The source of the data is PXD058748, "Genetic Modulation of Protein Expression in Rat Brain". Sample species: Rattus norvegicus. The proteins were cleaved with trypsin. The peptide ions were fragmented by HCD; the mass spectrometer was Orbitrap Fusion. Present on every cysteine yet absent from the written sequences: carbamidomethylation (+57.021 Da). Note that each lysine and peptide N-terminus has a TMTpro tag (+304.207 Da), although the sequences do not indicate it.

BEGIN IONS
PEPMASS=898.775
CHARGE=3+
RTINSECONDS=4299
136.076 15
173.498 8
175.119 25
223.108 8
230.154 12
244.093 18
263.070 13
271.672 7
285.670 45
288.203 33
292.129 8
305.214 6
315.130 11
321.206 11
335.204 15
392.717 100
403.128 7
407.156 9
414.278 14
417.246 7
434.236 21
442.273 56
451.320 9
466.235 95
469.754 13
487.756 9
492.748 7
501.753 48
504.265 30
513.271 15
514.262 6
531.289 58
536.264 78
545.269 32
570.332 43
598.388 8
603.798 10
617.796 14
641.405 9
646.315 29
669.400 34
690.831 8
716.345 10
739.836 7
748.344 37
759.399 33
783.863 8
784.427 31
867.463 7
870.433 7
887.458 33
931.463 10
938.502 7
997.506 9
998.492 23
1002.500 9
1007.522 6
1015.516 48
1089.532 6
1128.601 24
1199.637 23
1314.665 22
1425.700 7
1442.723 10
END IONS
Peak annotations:
175.12,y1 +R
288.20,y2 +L
417.25,y3 +E
531.29,y4 +N
646.32,y5 +D
759.40,y6 +L
887.46,y7 +Q
1015.52,y8 +Q
1128.60,y9 +I
1199.64,y10 +A
1314.67,y11 +D
1442.72,y12 +Q
442.27,b1 +H
570.33,b2 +Q
285.67,b2²⁺
669.40,b3 +V
335.20,b3²⁺
784.43,b4 +D
392.72,b4²⁺
931.46,b5 +M[Oxidation]
466.24,b5²⁺
1002.50,b6 +A
501.75,b6²⁺
1089.53,b7 +S
545.27,b7²⁺
690.83,b9²⁺ +YQ
748.34,b10²⁺ +D
783.86,b11²⁺ +A
514.26,y4-NH3
870.43,y7-NH3
997.51,y8-H2O
998.49,y8-NH3
1425.70,y12-NH3
867.46,b5-CH4SO
938.50,b6-CH4SO
492.75,b6-H2O²⁺
536.26,b7-H2O²⁺
617.80,b8-H2O²⁺
739.84,b10-NH3²⁺
414.28,a1
641.41,a3
244.09,int(QD)
263.07,int(DM[Oxidation])
292.13,int(YQ)
315.13,int(QDA)
407.16,int(YQD)
136.08,Imm-Y
305.21,intact tag
ID: HQVDM[Oxidation]ASYQDAIQQLDNELR
Match confidence: 0.99
Modified residues: oxidation on M5
Chemical formula: C107[13C]7H181N31[15N]2O40S
Explained intensity: 87%
Precursor neutral mass: 2693.303 Da
Order taken from the database: none